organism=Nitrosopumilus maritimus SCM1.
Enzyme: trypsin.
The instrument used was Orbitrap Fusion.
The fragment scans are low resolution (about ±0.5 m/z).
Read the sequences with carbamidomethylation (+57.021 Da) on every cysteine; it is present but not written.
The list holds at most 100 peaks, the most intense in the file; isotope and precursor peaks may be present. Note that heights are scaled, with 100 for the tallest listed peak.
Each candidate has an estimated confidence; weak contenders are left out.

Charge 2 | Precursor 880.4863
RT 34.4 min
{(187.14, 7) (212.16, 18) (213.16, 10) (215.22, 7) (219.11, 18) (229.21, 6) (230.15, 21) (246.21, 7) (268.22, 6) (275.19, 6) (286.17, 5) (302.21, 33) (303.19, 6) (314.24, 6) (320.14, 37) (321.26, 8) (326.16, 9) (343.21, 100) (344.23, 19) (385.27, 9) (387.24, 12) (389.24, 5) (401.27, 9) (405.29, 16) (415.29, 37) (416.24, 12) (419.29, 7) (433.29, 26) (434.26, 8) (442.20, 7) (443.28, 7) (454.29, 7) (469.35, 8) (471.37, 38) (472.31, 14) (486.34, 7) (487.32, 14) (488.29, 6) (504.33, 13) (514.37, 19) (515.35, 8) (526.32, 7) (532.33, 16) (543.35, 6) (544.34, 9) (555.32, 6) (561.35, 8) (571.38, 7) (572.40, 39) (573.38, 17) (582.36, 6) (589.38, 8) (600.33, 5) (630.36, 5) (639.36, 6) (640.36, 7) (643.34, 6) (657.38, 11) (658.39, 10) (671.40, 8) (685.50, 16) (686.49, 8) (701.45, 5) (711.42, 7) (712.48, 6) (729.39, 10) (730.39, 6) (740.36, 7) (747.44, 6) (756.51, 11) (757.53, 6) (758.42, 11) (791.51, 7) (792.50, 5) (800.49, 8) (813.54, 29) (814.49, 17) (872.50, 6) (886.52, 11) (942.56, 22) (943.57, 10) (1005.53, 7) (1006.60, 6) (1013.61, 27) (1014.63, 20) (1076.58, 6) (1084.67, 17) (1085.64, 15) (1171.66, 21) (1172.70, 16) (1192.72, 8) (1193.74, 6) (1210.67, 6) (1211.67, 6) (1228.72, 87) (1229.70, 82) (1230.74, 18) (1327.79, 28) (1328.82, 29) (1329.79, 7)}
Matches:
  FATLVGSAAEGAITKPNL [99%]
Modifications: none
Molecular formula: C79H130N20O25
Calculated mass: 1758.9516 Da
Error: +3.7 ppm
Backbone bonds with an ion: 15 of 17
From protein: Dihydroxy-acid dehydratase (ilvD, A9A271)
Location: 541-558
Protein's organism: Nitrosopumilus maritimus
Observed mass: 1758.958 Da
Ions assigned: 219.11: b2; 229.21: y2-NH3; 246.21: y2; 302.21: b3-H2O; 320.14: b3; 326.16: y3-NH3; 343.21: y3; 405.29: a4; 415.29: b4-H2O; 416.24: b4-H2O isotope; 433.29: b4; 434.26: b4 isotope; 454.29: y4-NH3; 471.37: y4; 472.31: y4 isotope; 504.33: a5; 514.37: b5-H2O; 532.33: b5; 555.32: y5-NH3; 561.35: a6; 571.38: b6-H2O; 572.40: y5; 573.38: y5 isotope; 589.38: b6; 685.50: y6; 686.49: y6 isotope; 729.39: b8-H2O; 747.44: b8; 756.51: y7; 757.53: y7 isotope; 800.49: b9-H2O; 813.54: y8; 814.49: y8 isotope; 942.56: y9; 943.57: y9 isotope; 1013.61: y10; 1014.63: y10 isotope; 1084.67: y11; 1171.66: y12; 1172.70: y12 isotope; 1210.67: y13-H2O; 1211.67: y13-NH3; 1228.72: y13; 1229.70: y13 isotope; 1327.79: y14; 1328.82: y14 isotope